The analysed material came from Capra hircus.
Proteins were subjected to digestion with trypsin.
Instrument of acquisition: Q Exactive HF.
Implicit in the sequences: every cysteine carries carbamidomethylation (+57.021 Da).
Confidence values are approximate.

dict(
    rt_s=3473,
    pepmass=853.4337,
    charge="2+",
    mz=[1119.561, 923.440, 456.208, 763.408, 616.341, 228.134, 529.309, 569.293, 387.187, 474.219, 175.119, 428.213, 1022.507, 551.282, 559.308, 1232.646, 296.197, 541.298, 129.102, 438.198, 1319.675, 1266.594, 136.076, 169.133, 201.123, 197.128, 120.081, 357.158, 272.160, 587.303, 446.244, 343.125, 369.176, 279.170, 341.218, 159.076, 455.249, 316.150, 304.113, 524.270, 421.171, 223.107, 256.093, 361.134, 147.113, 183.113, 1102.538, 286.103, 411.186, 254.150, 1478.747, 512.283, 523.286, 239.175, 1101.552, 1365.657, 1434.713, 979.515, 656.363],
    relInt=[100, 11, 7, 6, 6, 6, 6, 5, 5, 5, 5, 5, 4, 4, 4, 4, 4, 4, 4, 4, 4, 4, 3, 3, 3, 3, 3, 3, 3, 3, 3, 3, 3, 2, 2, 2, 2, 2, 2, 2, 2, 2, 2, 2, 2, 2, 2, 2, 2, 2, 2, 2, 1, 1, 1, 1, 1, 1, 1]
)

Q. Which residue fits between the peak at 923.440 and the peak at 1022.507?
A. The gap is 99.067, which matches valine (V), residue mass 99.068.

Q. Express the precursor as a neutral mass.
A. From (m/z − 1.00728) × 2 we get 1704.853 Da.

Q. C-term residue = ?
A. Residue: arginine (R).

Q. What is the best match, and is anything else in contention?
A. LGTDSLPVCFSPASVR [99%]

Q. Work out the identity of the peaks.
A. 1119.561 [y10], 923.440 [y8], 456.208 [b5-H2O], 763.408 [y7], 616.341 [y6], 529.309 [y5], 569.293 [b6-H2O], 387.187 [b4], 474.219 [b5], 175.119 [y1], 1022.507 [y9], 551.282 [y10-H2O++], 559.308 [a6], 1232.646 [y11], 1319.675 [y12], 169.133 [PV-CO internal], 201.123 [SL internal], 197.128 [PV internal], 120.081 [Imm-F], 357.158 [PVC internal], 272.160 [b3], 587.303 [b6], 369.176 [b4-H2O], 159.076 [GT internal], 316.150 [DSL internal], 304.113 [TDS internal], 361.134 [GTDS internal], 183.113 [SL-H2O internal], 1102.538 [y10-NH3], 286.103 [TDS-H2O internal], 254.150 [b3-H2O], 512.283 [y5-NH3], 1101.552 [y10-H2O], 1434.713 [y13]

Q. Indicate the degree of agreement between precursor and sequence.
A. Expected m/z 853.4325; deviation +1.4 ppm.

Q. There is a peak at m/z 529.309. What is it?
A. m/z 529.309: y5, the last 5 residues (PASVR), charge 1+.

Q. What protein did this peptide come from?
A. LRRCT domain-containing protein (A0A8C2NDJ7), residues 452 to 467 (not unique: other genes encoding it, 1).

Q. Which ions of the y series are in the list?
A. y1, y5, y6, y7, y8, y9, y10, y11, y12 and y13.